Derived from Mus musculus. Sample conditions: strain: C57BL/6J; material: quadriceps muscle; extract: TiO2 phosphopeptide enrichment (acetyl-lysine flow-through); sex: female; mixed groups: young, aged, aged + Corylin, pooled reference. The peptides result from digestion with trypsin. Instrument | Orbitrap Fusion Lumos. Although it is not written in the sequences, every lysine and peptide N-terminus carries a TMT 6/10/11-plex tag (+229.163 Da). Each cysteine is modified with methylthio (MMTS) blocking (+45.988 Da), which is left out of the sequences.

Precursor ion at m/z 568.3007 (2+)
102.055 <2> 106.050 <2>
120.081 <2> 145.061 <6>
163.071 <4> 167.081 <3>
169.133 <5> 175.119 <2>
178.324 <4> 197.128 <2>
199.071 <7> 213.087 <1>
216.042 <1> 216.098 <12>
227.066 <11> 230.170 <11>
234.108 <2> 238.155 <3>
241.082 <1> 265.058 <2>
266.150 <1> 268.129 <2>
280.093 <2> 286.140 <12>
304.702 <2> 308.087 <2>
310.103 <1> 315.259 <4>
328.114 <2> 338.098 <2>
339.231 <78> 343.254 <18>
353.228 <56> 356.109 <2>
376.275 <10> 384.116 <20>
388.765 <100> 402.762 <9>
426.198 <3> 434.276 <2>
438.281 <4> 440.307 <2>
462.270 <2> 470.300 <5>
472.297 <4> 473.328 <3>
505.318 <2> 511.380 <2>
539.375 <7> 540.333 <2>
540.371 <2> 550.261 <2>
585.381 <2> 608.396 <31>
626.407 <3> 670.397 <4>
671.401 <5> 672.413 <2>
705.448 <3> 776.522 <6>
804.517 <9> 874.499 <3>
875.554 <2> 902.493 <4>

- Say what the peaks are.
  b4-H3PO4 = 608.396, b1 = 343.254, y3-H2O = 216.098, tag ion = 230.170, b6-H3PO4 = 804.517, b3 = 539.375, y2-H2O = 145.061, a1 = 315.259, y2 = 163.071, b6 = 902.493, b5-H3PO4 = 705.448, a6 = 874.499, y1 = 106.050, b7-H3PO4 = 875.554, y3 = 234.108, b2 = 440.307, a3 = 511.380

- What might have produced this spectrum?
  LPVS[Phospho]PVAGS
Confidence: very strong

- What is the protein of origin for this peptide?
  U3 small nucleolar RNA-interacting protein 2 (Rrp9, Q91WM3), residues 467 to 475.